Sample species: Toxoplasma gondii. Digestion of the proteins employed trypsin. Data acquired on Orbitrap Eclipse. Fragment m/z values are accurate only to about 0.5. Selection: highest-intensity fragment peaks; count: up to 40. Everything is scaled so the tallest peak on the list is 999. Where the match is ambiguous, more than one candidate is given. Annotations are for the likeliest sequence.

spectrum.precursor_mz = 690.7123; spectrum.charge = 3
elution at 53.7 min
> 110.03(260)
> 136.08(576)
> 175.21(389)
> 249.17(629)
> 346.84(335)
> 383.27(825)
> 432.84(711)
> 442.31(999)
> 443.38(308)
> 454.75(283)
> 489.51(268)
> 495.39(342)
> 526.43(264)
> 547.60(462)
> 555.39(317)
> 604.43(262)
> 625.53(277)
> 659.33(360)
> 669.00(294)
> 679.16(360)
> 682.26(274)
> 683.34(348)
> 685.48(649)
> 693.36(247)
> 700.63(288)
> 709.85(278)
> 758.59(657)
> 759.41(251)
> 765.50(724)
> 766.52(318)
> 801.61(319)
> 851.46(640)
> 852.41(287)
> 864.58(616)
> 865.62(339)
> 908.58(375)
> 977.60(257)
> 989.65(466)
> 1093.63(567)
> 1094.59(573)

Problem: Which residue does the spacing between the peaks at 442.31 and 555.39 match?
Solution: A difference of 113.08 is observed; it matches leucine or isoleucine (L/I), residue mass 113.08.

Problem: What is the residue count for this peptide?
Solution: 19 amino acid residues.

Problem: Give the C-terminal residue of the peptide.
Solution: R, that is, arginine.

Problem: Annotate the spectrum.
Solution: y1+ at 175.21, y4+ at 442.31, y5+ at 555.39, y8+ at 908.58, y10+ at 1093.63, y10++ at 547.60, b7+ at 765.50, b7++ at 383.27, b8+ at 864.58, b8++ at 432.84, b9+ at 977.60, b9++ at 489.51, b12++ at 625.53, b14++ at 758.59, immonium H at 110.03, y4+ iso1 at 443.38, b7+ iso1 at 766.52, b8+ iso1 at 865.62

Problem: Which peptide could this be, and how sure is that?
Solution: RHSAALEVLGQSEHLPGLR
P(correct): 0.99

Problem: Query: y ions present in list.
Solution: y1, y4, y5, y8 and y10.

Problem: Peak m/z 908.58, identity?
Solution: You are looking at y8+ at m/z 908.58, which corresponds to the last 8 residues (SEHLPGLR), charge 1+.

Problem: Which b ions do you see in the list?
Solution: b7, b8, b9, b12 and b14.

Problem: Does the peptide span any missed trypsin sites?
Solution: The sequence shows 1: after R1.